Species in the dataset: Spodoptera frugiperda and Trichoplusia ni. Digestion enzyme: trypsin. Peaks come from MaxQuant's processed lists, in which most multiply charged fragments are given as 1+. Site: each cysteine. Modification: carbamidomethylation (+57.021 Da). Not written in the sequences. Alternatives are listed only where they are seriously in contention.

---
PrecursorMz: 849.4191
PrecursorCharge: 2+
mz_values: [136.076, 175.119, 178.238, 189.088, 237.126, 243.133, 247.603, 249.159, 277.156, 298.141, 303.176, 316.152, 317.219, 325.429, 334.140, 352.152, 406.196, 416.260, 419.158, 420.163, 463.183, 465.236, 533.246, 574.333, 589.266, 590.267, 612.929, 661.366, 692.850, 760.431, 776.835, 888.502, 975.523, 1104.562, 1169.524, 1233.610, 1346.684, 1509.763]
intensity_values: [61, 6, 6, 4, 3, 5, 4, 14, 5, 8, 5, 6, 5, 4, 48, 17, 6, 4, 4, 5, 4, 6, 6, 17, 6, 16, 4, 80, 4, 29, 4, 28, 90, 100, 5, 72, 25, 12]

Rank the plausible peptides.
STYLEESQVSGTLQR [99%]

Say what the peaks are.
Y immonium 136.076
y1 175.119
b2 189.088
internal-LE 243.133
internal-YL-28 249.159
internal-YL 277.156
y2 303.176
b3-18 334.140
b3 352.152
internal-YLE 406.196
y3 416.260
b4 465.236
y5 574.333
y6 661.366
y7 760.431
y8 888.502
y9 975.523
y10 1104.562
y11 1233.610
y12 1346.684
y13 1509.763

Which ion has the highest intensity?
The ion y10 gives the peak at m/z 1104.562; it corresponds to the last 10 residues (ESQVSGTLQR), charge 1+.

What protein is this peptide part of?
Translin-associated factor X-interacting protein 1-like (LOC113505361, A0A7E5WU74, Trichoplusia ni), residues 102 to 116.

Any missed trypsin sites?
The peptide contains none.